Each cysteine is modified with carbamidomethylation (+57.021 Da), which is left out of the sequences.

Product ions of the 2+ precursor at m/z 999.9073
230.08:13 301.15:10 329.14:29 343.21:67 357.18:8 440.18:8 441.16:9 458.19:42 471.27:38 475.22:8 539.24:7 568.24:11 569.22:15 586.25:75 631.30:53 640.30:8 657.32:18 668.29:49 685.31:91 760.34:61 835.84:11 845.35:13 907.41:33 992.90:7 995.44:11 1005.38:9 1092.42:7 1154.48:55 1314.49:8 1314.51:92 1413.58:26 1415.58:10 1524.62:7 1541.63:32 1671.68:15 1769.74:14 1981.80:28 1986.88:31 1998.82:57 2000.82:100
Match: NN(deam)VEQVCCSFECQPAR, probability 55%; N(deam)NVEQVCCSFECQPAR, probability 45%
These differ only in where the modification sits.
Protein's organism: Homo sapiens
Observed mass: 1997.800 Da
Peak labels, taking the likeliest candidate:
1314.51 → y10
685.31 → b6
586.25 → b5
343.21 → y3
760.34 → y6
1998.82 → precursor
1154.48 → y9
631.30 → y5
668.29 → b6-NH3
458.19 → b4
471.27 → y4
907.41 → y7
1541.63 → y12
329.14 → b3
1413.58 → y11
657.32 → a6
569.22 → b5-NH3
1769.74 → y14
845.35 → b7
230.08 → b2
568.24 → b5-H2O
835.84 → y13 2+
301.15 → a3
441.16 → b4-NH3
1005.38 → b8
440.18 → b4-H2O
357.18 → internal-VEQ
1092.42 → b9

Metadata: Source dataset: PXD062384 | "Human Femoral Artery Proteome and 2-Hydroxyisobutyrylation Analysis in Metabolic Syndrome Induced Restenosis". The sample material stems from Homo sapiens. Enzyme: trypsin. MS/MS acquired on timsTOF Pro. These are deconvoluted peaks, so an ion of higher charge, the precursor included, can appear at its 1+ m/z.